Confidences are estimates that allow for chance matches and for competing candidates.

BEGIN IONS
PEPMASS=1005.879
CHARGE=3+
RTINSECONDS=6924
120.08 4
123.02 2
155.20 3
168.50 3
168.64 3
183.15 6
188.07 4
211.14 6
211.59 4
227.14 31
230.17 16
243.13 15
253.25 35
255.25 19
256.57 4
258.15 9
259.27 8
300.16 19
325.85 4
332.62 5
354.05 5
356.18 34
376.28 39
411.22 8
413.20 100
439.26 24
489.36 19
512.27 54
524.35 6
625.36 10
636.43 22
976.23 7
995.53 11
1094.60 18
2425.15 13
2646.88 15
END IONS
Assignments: immonium F at 120.08, internal PL-28 at 183.15, internal PL at 211.14, b2 at 227.14, tag ion at 230.17, internal LE at 243.13, internal SAV at 258.15, internal LEG at 300.16, b3 at 356.18, y1 at 376.28, b4 at 413.20, internal PLLD at 439.26, y2 at 489.36, b5 at 512.27, b6 at 625.36, y3 at 636.43, y6 at 995.53, y7 at 1094.60
Shortlist:
1. [+42.0106]-ALEGVLLGM[+15.9949]GNPLLDISAVVDEDFLK[+229.1629] (90%)
PTMs: acetylation on the N-terminus, oxidation on M9 and a TMT 6/10/11-plex tag on K26
Molecular formula: C133[13C]4H224N29[15N]O43S
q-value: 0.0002
Protein's organism: Pisum sativum
Neutral mass: 3014.615 Da
Order not fixed by the main ion series: A1-L2, L7-V19, D21-D23

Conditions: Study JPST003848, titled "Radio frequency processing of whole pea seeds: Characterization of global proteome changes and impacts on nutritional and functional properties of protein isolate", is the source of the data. The specimen is from Lathyrus oleraceus subsp. oleraceus. Recorded for this sample: material: seed protein isolate. Protein cleavage by trypsin. Tandem mass spectra were obtained on Q Exactive.